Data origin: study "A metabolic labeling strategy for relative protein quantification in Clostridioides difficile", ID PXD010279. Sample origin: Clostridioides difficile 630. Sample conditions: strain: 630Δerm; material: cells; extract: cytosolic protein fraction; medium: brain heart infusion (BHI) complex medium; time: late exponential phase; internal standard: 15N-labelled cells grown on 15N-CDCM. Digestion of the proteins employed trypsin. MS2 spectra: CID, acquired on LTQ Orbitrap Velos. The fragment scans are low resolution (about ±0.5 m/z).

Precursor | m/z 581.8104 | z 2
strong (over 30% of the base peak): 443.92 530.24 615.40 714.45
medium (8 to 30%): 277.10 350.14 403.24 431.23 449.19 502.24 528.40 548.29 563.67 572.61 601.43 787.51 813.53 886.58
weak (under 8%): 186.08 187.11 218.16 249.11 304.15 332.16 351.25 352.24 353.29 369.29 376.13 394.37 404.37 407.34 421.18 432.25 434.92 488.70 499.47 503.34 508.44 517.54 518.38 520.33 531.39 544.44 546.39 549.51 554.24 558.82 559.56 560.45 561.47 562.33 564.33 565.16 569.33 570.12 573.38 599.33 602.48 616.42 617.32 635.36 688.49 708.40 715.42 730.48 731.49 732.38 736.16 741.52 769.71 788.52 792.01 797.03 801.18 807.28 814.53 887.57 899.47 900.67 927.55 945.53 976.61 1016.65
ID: EGYVVSPNVAK
Confidence: very strong
Modifications: none
Chemical formula: C52H83N13O17
Monoisotopic mass: 1161.6030 Da
Matched intensity: 61%
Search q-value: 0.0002
Source protein: Glutathione hydrolase proenzyme (ggt, Q18C54)
Taxon: Clostridioides difficile
Residues whose order the peaks leave open: G2-Y3, P7-V9, A10-K11
Fragment ions: y2 = 218.16; b3-H2O = 332.16; b3 = 350.14; b3 M+1 = 351.25; a4 = 421.18; b4-H2O or y4 = 431.23; b4 = 449.19; y10++ = 517.54; a5 = 520.33; y5 = 528.40; b5-H2O = 530.24; b5-H2O M+1 = 531.39; b5 = 548.29; p-H2O++ = 572.61; y6 = 615.40; y6 M+1 = 616.42; b6 = 635.36; y7 = 714.45; y7 M+1 = 715.42; y8 = 813.53; y8 M+1 = 814.53; b9-H2O = 927.55; b9 = 945.53